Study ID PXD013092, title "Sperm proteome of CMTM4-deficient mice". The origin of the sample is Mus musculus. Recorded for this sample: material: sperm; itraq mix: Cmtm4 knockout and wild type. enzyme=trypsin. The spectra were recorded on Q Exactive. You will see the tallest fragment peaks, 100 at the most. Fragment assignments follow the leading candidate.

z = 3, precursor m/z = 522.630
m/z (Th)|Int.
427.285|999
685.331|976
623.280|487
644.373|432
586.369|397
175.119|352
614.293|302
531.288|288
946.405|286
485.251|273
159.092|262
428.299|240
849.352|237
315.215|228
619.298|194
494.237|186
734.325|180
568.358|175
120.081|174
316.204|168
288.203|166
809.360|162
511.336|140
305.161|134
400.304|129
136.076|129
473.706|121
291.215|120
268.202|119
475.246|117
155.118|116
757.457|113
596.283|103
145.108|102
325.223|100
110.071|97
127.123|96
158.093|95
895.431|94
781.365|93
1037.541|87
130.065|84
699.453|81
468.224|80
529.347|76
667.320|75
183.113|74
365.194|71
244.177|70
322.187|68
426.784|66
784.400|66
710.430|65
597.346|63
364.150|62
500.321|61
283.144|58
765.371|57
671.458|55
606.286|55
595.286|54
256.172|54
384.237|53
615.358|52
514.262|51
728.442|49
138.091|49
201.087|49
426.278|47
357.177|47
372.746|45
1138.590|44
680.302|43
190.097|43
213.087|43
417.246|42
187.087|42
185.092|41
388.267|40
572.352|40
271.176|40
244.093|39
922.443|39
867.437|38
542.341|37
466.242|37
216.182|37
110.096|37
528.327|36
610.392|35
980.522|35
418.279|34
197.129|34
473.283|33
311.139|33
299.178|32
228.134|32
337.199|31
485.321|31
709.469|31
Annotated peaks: 175.119: y1 +R, 322.187: y2 +F, 485.251: y3 +Y, 614.293: y4 +E, 685.331: y5 +A, 784.400: y6 +V, 867.437: y7 +T(-h2o), 980.522: y8 +L, 1037.541: y9 +G, 1138.590: y10 +T, 244.177: b1 +(itraq4)-V, 315.215: b2 +A, 428.299: b3 +L, 529.347: b4 +T, 586.369: b5 +G, 699.453: b6 +L, 158.093: y1-NH3, 305.161: y2-NH3, 468.224: y3-NH3, 596.283: y4-H2O, 667.320: y5-H2O, 511.336: b4-H2O, 568.358: b5-H2O, 216.182: a1, 400.304: a3, 671.458: a6, 364.150: int. AEY, 120.081: immonium F, 136.076: immonium Y, 145.108: intact tag
Possible peptides: {"(itraq4)-VALTGLT(-h2o)VAEYFR": 0.90}
Bonds covered: 12 of 12
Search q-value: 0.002
Species: Mus musculus
Residues the ladder does not order: none